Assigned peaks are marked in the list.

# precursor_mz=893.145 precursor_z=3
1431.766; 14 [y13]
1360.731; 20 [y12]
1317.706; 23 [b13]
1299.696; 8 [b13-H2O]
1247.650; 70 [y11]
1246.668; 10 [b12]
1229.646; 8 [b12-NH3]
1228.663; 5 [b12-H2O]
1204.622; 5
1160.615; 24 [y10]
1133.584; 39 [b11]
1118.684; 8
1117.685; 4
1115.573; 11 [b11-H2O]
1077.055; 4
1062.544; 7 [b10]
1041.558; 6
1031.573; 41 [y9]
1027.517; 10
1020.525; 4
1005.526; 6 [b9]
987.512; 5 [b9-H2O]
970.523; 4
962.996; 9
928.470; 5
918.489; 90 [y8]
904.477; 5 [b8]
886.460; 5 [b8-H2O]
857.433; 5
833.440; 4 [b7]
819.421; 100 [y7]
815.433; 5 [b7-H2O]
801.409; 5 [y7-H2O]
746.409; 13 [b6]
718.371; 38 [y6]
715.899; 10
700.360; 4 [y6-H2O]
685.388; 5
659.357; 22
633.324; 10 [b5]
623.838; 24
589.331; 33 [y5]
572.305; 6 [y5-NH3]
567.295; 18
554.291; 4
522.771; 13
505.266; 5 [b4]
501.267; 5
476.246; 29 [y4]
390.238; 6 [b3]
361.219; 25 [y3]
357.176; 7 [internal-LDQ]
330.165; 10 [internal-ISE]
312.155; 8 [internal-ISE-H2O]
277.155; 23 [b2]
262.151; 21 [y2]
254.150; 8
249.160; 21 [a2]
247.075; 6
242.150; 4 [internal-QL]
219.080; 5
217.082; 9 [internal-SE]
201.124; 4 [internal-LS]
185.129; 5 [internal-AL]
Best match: YILDQLSATGALAISELVTELDVSR
Match confidence: confident
Competing matches: none close
Modifications: none
Share of listed intensity explained: 81%
Backbone bonds with an ion: 22 of 24
Protein match: DeoR/GlpR transcriptional regulator (H16_B1946, Q0JZU6)
Residues: 9-33

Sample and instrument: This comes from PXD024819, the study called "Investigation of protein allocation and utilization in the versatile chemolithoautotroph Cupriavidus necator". Sampled organism(s): Cupriavidus necator H16. Sample conditions: strain: H16 (DSM 428); genome: GCA_000009285.2; material: whole cells; setting: chemostat steady state; medium: minimal medium, ammonium limitation (fructose carbon source); dilution rate: 0.25 per hour. The digesting enzyme was trypsin. Fragmentation was carried out by HCD, with Q Exactive HF as the instrument.